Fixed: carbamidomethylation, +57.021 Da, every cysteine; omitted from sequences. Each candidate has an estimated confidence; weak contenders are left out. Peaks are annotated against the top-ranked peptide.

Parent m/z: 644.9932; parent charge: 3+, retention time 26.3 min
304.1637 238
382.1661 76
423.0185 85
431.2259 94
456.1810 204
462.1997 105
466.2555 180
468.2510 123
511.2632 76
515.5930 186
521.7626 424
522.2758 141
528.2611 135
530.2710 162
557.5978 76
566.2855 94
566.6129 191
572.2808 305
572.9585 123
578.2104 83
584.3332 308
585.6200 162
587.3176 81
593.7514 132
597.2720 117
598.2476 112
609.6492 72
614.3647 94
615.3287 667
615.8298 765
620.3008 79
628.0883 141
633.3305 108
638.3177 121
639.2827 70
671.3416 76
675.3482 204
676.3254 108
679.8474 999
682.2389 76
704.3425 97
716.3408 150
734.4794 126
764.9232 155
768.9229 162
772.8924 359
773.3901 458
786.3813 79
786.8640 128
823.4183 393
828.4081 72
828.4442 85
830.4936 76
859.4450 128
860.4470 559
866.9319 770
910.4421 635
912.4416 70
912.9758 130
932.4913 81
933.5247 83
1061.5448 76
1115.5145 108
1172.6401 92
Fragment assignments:
y2	304.1637
SSTW internal	462.1997
y9-NH3^2+	521.7626
y9^2+	530.2710
y11^2+	615.3287
y11^2+ iso1	615.8298
y12-NH3^2+	671.3416
y12^2+	679.8474
y13^2+	772.8924
y13^2+ iso1	773.3901
y14^2+	823.4183
y7	860.4470
y15^2+	866.9319
y16^2+	910.4421
y10	1172.6401
Candidate: LSSTWEGIQAGKELEER
Est. probability: 0.99
Molecular formula: C83H133N23O30; Calculated monoisotopic mass: 1931.9589 Da; Precursor error: -0.6 ppm; Order taken from the database: Q9-A10, G11-E15, E16-R17

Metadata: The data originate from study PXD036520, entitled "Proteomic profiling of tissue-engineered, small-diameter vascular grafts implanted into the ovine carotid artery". The sample material stems from Ovis aries. Proteins were cut into peptides with trypsin. Analysis was carried out on timsTOF Pro.